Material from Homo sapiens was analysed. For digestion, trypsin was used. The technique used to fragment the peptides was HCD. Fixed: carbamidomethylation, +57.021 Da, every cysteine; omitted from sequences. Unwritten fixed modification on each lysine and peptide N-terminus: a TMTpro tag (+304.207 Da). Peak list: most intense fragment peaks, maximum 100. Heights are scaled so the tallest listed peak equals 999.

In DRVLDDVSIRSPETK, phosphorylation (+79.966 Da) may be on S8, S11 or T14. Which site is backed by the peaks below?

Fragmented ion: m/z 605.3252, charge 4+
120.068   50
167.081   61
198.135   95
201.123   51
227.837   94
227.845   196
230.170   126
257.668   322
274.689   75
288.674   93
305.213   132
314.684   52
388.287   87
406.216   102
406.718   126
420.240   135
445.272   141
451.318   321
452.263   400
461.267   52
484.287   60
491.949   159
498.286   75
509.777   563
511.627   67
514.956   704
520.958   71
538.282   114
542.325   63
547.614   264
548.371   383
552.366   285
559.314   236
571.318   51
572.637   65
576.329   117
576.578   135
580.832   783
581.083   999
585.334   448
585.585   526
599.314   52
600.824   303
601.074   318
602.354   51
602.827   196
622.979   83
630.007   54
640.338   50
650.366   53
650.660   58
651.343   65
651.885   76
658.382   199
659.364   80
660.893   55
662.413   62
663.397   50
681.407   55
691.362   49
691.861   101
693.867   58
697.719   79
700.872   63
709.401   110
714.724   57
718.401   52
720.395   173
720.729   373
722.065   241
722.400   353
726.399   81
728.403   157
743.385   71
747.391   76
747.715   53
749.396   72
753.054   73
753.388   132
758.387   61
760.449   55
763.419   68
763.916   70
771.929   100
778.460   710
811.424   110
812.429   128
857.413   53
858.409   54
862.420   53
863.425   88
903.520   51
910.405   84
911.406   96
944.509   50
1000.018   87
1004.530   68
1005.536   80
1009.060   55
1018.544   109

Looking at b(10)(3+) at 491.949, b(8)(2+) at 602.827 and b(9)(2+) at 659.364, the match is with S11, not with S8. The ion evidence from b(11)(3+) at 547.614, y(2) at 552.366 and y(4) at 778.460 matches a modified S11 and not a modification on T14. The peptide is DRVLDDVSIRS(+79.97)PETK; the site is S11.

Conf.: high
Marked peaks: int(SI) = 201.123, b(2)(2+) = 288.674, tag ion = 305.213, b(1) = 420.240, y(1) = 451.318, b(5)(2+) = 452.263, int(RVLD) = 484.287, b(10)(3+) = 491.949, b(6)(2+) = 509.777, b(11)(3+) = 547.614, y(2) = 552.366, b(7)(2+) = 559.314, precursor-H3PO4(4+) = 580.832, precursor-H3PO4(4+) 13C = 581.083, y(7)-NH3(2+) = 599.314, precursor-H2O(4+) = 600.824, precursor-NH3(4+) = 601.074, y(8)-H3PO4(2+) = 602.354, b(8)(2+) = 602.827, b(13)(3+) = 622.979, b(9)-H2O(2+) = 650.366, y(8)(2+) = 651.343, y(9)-H3PO4(2+) = 651.885, b(3)-NH3 = 658.382, b(9)(2+) = 659.364, y(3)-H2O = 663.397, y(3) = 681.407, y(9)(2+) = 700.872, y(10)-H3PO4(2+) = 709.401, y(10)(2+) = 758.387, y(4)-H2O = 760.449, b(11)-H3PO4(2+) = 771.929, y(4) = 778.460, b(5) = 903.520, b(6) = 1018.544